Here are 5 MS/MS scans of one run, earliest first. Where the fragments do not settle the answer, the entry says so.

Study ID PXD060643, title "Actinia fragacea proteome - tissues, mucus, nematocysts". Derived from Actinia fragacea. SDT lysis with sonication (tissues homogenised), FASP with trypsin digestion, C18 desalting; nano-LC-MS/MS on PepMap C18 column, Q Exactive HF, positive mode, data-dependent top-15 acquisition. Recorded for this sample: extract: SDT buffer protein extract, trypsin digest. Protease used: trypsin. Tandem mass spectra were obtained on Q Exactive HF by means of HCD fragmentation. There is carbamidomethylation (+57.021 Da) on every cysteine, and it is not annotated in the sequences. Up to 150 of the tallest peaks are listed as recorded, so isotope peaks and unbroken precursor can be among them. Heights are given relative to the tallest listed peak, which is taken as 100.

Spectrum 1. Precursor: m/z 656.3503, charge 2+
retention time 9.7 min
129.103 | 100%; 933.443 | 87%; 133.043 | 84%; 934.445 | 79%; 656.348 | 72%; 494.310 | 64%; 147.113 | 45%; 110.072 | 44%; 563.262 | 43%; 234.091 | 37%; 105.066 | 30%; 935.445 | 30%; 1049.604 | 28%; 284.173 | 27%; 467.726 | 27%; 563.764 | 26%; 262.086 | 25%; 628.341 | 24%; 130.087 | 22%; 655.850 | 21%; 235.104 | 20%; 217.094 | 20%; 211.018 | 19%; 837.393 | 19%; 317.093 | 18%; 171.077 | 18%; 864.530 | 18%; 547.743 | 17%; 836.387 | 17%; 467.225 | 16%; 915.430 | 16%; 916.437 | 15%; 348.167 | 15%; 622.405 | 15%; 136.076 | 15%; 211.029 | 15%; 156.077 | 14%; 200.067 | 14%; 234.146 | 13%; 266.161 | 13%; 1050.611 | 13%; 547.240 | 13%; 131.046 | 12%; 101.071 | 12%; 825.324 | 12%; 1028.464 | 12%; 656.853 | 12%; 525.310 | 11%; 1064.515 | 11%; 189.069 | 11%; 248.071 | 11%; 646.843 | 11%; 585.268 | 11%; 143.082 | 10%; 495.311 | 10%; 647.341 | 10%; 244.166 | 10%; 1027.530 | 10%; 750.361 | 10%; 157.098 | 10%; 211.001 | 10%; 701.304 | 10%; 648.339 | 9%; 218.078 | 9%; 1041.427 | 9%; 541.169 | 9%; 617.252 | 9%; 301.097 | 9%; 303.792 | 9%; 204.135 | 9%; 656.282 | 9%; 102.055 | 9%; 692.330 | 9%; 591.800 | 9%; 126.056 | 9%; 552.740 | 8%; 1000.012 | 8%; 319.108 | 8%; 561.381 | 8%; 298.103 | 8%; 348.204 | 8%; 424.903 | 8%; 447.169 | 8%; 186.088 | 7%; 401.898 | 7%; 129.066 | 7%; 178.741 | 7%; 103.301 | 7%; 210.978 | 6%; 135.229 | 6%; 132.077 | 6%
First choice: CTGQELKPLHK picked at isotope +1
Confidence: secure
Fragment ions: immonium Q = 101.071, immonium E = 102.055, immonium H = 110.072, y1-H2O+ = 129.103, y1-NH3+ = 130.087, a1+ = 133.043, y1+ = 147.113, a2+ = 234.091, b2+ = 262.086, y2-H2O+ = 266.161, y2+ = 284.173, b3-H2O+ = 301.097, b3+ = 319.108, int. PLH = 348.204, b4+ = 447.169, y4+ = 494.310, y4+ isotope = 495.311, y9++ = 525.310, y5+ = 622.405, precursor-H2O++ = 646.843, precursor-H2O++ isotope = 647.341, precursor++ = 655.850, precursor++ isotope = 656.348, precursor++ 2nd isotope = 656.853, y7+ = 864.530, b9+ = 1027.530, y9+ = 1049.604, y9+ isotope = 1050.611

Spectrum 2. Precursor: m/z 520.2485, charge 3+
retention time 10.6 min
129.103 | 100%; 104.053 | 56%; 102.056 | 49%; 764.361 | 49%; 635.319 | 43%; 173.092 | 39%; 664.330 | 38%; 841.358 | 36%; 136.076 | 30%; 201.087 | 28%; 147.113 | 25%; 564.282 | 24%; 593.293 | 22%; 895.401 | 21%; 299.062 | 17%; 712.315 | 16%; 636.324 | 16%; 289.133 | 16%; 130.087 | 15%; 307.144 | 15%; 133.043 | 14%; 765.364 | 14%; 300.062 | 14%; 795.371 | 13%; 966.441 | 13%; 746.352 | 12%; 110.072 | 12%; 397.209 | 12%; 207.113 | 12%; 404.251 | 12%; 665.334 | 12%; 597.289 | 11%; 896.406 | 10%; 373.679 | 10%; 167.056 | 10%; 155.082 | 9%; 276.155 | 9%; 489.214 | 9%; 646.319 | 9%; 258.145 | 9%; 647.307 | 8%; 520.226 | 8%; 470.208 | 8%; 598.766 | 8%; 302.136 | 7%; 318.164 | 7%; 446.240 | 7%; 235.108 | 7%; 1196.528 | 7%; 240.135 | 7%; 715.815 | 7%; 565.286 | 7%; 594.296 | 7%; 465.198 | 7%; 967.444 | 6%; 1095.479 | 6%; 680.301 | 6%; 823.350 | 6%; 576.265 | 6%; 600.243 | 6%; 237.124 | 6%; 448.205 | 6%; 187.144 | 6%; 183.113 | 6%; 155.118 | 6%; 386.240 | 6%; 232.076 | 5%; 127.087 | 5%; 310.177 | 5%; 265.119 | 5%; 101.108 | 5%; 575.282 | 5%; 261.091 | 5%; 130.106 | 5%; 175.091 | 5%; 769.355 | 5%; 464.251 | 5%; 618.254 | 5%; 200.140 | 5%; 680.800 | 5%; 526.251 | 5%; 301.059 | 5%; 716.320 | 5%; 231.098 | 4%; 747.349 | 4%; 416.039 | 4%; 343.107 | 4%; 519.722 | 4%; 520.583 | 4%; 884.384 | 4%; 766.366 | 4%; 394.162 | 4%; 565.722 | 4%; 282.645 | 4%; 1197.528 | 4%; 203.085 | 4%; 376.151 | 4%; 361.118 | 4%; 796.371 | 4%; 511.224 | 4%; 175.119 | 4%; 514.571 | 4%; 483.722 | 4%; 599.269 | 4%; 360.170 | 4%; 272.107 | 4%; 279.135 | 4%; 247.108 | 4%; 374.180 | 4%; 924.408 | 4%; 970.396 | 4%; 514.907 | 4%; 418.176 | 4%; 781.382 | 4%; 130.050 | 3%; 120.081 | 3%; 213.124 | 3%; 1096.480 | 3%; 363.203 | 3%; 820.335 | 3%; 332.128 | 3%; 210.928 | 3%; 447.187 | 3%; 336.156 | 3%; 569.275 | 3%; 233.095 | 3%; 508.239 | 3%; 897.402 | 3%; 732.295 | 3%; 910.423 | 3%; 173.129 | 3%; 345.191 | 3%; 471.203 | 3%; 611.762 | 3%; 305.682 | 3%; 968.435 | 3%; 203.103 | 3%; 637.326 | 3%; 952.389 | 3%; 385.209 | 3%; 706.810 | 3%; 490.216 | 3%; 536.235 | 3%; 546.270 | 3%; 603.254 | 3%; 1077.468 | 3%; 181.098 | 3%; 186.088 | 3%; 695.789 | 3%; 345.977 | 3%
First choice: none found

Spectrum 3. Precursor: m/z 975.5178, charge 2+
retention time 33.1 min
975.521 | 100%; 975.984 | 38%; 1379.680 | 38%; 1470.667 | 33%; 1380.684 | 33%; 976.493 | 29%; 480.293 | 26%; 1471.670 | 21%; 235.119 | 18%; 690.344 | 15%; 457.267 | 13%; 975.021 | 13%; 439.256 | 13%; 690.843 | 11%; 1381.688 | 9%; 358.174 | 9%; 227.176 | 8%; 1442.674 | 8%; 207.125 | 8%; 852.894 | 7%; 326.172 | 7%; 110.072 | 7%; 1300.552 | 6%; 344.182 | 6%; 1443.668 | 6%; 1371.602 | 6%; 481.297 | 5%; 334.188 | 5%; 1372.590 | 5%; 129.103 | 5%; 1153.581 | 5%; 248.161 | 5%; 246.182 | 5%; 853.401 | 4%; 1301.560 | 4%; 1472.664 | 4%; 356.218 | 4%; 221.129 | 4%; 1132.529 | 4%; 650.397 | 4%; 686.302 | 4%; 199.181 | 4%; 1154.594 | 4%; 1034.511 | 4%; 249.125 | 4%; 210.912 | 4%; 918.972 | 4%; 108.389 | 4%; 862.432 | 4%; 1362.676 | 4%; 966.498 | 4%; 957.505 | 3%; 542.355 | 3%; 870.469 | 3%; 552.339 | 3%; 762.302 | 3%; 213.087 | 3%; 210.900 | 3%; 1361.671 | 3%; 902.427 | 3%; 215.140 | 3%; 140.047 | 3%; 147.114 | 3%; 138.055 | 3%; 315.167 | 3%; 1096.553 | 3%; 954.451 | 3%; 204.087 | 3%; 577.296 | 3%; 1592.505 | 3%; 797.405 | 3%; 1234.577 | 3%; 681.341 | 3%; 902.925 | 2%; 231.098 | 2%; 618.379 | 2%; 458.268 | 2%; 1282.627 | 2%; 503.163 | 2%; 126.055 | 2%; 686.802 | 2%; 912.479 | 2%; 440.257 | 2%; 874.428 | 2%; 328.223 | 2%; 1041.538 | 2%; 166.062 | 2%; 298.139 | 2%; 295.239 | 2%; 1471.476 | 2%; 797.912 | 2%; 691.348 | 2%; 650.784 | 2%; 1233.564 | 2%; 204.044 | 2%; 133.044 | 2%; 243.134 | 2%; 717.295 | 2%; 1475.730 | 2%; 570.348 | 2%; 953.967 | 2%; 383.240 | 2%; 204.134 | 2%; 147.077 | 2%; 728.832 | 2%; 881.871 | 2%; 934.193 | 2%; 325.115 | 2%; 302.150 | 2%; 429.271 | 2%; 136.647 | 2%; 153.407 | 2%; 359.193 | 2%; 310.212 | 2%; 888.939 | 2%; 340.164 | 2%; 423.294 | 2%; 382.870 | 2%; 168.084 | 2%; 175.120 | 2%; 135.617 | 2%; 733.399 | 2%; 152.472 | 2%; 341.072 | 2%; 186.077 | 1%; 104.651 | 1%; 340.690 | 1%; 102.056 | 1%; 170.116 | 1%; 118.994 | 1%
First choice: ILETLPEGPEHDKLETK picked at isotope +1
Confidence: secure
Fragment ions: immonium E = 102.056, immonium H = 110.072, y1-H2O+ = 129.103, y1+ = 147.114, a2+ = 199.181, b2+ = 227.176, y2+ = 248.161, int. LET-H2O = 326.172, a3+ = 328.223, int. LET = 344.182, b3+ = 356.218, y3-H2O+ = 359.193, a4+ = 429.271, b4-H2O+ = 439.256, b4-H2O+ isotope = 440.257, b4+ = 457.267, b4+ isotope = 458.268, a5+ = 542.355, b5-H2O+ = 552.339, b5+ = 570.348, y10++ = 577.296, y5+ = 618.379, y12-H2O++ = 681.341, y12++ = 690.344, y12++ isotope = 690.843, y12++ 2nd isotope = 691.348, y14++ = 797.405, y14++ isotope = 797.912, y7+ = 870.469, precursor-NH3++ = 966.498, precursor++ = 975.021, precursor++ isotope = 975.521, y9+ = 1096.553, y10+ = 1153.581, y11+ = 1282.627, y12-H2O+ = 1361.671, y12-H2O+ isotope = 1362.676, y12+ = 1379.680, y12+ isotope = 1380.684, y12+ 2nd isotope = 1381.688, y13-NH3+ = 1475.730

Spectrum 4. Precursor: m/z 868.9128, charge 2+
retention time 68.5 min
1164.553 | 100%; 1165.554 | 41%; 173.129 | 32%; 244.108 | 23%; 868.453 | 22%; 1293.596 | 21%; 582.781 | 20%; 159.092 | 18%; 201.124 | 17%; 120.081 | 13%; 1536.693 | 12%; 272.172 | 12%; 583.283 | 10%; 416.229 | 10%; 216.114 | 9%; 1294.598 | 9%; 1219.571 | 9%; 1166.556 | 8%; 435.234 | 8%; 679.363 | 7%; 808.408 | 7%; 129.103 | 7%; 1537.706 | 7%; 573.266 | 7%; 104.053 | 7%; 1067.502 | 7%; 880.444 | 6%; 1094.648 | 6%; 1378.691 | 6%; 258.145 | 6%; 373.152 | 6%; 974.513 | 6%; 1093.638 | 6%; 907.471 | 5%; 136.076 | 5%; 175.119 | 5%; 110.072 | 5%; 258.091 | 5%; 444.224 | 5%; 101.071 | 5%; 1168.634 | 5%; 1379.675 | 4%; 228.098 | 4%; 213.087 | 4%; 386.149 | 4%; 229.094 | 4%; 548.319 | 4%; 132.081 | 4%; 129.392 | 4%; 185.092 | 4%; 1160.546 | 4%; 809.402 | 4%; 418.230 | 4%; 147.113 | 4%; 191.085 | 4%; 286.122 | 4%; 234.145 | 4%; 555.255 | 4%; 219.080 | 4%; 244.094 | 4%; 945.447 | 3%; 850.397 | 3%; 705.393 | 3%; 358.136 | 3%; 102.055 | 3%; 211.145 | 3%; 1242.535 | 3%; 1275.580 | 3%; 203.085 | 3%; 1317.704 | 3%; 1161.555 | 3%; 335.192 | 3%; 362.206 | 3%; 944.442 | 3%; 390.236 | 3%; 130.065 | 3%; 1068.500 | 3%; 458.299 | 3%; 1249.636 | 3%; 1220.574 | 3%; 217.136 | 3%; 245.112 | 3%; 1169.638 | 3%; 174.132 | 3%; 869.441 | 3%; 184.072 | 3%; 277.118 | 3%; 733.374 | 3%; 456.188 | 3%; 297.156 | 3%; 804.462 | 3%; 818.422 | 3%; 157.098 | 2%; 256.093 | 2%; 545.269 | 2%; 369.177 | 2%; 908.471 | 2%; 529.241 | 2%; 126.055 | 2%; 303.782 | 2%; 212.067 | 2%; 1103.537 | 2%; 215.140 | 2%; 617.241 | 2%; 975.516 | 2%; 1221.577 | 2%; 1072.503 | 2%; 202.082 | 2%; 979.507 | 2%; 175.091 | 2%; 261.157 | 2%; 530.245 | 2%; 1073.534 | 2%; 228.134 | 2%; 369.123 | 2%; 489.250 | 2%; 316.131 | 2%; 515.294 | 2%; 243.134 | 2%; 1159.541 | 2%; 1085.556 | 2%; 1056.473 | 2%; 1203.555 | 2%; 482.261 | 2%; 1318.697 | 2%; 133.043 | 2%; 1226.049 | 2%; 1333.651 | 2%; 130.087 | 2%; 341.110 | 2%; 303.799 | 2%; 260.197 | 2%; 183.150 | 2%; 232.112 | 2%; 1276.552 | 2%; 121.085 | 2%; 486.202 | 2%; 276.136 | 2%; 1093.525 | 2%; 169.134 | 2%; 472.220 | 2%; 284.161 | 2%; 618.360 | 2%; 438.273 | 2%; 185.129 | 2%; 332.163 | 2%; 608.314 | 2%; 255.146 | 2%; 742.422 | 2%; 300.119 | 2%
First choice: AMNSIFQSFNNFTSK picked at isotope +1
Confidence: favoured
Fragment ions: immonium Q = 101.071, immonium M = 104.053, immonium F = 120.081, immonium F isotope = 121.085, y1-H2O+ = 129.103, y1-NH3+ = 130.087, y1+ = 147.113, a2+ = 175.091, b2+ = 203.085, y2+ = 234.145, y3+ = 335.192, b4-H2O+ = 386.149, y4+ = 482.261, y8+ = 944.442, y8+ isotope = 945.447, y9+ = 1072.503, y10+ = 1219.571, y10+ isotope = 1220.574, y10+ 2nd isotope = 1221.577

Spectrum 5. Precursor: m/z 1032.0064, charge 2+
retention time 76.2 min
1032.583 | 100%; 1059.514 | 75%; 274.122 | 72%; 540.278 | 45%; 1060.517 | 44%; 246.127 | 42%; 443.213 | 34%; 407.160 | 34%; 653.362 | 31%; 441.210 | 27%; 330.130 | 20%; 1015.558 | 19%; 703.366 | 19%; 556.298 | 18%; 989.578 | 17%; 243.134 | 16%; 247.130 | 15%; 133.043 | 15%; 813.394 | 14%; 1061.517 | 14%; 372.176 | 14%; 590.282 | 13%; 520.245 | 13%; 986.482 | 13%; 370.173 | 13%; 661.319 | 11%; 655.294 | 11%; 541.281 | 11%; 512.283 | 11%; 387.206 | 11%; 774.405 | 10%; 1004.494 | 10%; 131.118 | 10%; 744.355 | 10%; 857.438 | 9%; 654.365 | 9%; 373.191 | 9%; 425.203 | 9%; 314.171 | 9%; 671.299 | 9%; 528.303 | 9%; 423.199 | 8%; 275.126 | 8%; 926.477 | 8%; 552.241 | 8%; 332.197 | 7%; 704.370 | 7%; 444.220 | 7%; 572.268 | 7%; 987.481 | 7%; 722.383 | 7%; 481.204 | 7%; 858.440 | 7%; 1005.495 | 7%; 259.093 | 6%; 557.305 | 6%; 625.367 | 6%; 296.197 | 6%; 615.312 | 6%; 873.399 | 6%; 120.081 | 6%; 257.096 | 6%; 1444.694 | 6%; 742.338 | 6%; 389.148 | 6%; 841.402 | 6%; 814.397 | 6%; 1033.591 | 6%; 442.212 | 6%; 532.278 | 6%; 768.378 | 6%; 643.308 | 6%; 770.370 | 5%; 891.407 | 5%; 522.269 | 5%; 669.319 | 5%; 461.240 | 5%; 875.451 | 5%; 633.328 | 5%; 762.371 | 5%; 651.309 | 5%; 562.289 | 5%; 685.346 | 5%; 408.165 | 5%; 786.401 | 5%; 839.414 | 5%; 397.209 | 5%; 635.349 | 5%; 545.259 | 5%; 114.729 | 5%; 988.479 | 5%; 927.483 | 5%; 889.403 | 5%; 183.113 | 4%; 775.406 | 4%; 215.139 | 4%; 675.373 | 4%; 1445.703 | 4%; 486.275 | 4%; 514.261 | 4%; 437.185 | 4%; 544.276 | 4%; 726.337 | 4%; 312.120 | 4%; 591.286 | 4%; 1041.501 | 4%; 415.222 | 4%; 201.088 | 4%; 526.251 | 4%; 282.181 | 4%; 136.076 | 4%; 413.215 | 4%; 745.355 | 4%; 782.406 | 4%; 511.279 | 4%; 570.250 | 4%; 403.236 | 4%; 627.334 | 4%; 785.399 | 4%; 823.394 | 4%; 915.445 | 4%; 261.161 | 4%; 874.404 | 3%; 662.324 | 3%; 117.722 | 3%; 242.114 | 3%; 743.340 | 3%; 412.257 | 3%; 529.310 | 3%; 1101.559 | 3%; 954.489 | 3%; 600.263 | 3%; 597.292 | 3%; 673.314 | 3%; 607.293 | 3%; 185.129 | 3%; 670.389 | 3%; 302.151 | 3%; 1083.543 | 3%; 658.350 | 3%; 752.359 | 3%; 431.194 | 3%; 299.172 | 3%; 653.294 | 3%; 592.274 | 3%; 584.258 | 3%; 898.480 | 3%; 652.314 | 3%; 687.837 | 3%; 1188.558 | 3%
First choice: VE[Methyl]EALFATEPGSGAAVLCLD
Confidence: favoured
Next best: VEE[Methyl]ALFATEPGSGAAVLCLD (outside chance)
The site of the modification is ambiguous.
Fragment ions under the best match: immonium F = 120.081, immonium C(cam) = 133.043, a2+ = 215.139, int. PGS = 242.114, b2+ = 243.134, int. GAAV = 299.172, int. EAL = 314.171, int. ALF = 332.197, int. PGSGA = 370.173, b3+ = 372.176, int. VLC = 373.191, int. LCL = 387.206, y3-H2O+ = 389.148, int. ALFA = 403.236, y3+ = 407.160, y3+ isotope = 408.165, a4+ = 415.222, b4-H2O+ = 425.203, int. PGSGAA = 441.210, int. PGSGAA isotope = 442.212, b4+ = 443.213, b4+ isotope = 444.220, int. EALF = 461.240, int. VLCL = 486.275, y4+ = 520.245, a5+ = 528.303, a5+ isotope = 529.310, b5+ = 556.298, b5+ isotope = 557.305, a6+ = 675.373, b6+ = 703.366, b6+ isotope = 704.370, b7+ = 774.405, b7+ isotope = 775.406, b8-H2O+ = 857.438, b8-H2O+ isotope = 858.440, b8+ = 875.451, b9-H2O+ = 986.482, b9-H2O+ isotope = 987.481, b9-H2O+ 2nd isotope = 988.479, b9+ = 1004.494, b9+ isotope = 1005.495, y11-H2O+ = 1041.501, y11+ = 1059.514, y11+ isotope = 1060.517, y11+ 2nd isotope = 1061.517, b10-H2O+ = 1083.543, y12+ = 1188.558, b15+ = 1444.694, b15+ isotope = 1445.703